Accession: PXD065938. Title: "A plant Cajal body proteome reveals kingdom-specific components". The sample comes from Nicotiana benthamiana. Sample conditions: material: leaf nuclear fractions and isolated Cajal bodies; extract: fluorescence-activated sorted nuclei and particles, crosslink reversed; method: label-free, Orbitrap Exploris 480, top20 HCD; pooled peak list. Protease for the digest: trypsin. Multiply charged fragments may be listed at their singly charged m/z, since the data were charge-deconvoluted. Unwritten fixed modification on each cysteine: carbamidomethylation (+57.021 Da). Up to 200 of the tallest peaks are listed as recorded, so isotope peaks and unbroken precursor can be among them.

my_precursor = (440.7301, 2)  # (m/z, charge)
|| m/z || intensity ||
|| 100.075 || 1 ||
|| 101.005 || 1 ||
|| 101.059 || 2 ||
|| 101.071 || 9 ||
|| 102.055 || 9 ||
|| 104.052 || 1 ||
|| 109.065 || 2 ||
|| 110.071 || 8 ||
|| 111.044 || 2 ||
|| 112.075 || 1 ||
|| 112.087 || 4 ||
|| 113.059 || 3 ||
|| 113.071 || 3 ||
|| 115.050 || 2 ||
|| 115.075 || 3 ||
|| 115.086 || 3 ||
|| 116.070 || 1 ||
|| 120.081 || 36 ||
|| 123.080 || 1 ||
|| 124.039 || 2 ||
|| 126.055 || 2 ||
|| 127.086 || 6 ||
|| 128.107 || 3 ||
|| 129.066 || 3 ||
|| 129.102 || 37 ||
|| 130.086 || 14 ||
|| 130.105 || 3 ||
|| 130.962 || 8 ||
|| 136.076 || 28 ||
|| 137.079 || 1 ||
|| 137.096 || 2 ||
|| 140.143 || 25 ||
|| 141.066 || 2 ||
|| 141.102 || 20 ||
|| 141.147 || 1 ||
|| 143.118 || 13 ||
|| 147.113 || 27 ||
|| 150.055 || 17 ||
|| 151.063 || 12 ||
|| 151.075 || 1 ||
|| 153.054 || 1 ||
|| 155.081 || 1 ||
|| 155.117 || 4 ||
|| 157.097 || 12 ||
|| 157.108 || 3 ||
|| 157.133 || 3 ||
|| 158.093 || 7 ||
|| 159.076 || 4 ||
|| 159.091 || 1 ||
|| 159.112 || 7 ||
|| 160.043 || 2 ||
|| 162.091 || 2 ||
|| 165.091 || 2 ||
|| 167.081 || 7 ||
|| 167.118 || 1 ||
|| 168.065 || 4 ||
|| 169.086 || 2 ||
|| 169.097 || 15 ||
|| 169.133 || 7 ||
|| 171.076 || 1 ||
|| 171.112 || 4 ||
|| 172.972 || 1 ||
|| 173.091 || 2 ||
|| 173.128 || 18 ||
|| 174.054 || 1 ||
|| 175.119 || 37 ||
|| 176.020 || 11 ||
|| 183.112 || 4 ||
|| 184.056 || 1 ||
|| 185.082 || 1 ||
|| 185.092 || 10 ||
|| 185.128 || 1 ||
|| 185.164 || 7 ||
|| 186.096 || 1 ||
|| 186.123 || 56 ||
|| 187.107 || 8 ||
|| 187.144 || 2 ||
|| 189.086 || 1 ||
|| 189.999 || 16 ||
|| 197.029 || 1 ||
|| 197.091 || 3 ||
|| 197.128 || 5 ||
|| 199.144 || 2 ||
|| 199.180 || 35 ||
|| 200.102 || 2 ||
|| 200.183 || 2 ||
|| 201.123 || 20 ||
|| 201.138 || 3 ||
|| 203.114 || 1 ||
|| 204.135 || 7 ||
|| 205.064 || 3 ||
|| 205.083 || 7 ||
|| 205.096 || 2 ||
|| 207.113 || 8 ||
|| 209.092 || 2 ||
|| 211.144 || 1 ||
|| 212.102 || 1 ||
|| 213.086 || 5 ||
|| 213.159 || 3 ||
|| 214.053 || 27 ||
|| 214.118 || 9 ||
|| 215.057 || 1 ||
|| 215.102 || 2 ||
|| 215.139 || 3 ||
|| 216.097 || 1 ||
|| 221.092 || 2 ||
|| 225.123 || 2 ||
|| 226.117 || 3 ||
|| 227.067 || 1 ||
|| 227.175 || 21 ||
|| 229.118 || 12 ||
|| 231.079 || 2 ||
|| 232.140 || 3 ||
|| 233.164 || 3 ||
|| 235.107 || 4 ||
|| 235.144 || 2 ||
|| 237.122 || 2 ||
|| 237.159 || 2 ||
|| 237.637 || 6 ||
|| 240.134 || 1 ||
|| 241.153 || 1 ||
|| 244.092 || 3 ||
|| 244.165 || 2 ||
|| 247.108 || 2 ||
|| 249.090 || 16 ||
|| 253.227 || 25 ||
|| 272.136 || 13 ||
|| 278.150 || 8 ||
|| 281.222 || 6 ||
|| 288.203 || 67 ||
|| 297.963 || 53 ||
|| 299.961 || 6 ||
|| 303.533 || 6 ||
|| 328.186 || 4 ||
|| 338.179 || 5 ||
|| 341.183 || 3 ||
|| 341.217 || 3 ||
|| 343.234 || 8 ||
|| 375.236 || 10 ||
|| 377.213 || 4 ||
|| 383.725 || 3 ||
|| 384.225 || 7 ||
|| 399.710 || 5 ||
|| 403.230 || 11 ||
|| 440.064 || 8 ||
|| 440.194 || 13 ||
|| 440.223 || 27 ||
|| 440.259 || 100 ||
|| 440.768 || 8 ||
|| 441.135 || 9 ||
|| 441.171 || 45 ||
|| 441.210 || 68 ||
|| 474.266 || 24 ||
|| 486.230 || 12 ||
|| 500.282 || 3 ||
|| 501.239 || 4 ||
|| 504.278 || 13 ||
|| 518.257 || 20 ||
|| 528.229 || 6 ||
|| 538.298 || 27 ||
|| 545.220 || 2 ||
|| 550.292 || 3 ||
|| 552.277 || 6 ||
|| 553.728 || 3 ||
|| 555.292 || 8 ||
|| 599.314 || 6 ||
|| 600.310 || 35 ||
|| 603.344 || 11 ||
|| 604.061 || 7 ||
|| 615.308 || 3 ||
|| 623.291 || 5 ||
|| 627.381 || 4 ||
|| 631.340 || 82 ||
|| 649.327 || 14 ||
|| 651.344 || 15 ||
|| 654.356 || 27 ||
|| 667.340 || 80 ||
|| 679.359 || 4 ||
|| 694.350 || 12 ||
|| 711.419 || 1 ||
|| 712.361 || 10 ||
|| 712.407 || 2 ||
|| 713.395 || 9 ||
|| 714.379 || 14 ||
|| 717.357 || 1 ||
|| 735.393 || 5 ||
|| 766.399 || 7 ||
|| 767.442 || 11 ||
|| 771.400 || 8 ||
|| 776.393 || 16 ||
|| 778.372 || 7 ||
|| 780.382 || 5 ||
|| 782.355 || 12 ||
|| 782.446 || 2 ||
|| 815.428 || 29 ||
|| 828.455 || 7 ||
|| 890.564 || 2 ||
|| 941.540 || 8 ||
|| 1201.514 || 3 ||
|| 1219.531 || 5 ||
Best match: NVEYSLR (prob. 0.99)
Molecular formula: C38H61N11O13
Theoretical neutral mass: 879.4450 Da
Precursor mass error: +0.7 ppm
Matched intensity: 18%
Backbone bonds with an ion: 5 of 6
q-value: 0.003
Identified fragments: 102.055 imm. E | 112.087 imm. R-NH3 | 136.076 imm. Y | 137.079 imm. Y 13C | 157.108 y1-H2O | 158.093 y1-NH3 | 175.119 y1 | 186.123 a2 | 197.091 b2-NH3 | 214.118 b2 | 288.203 y2 | 375.236 y3 | 538.298 y4 | 649.327 y5-H2O | 667.340 y5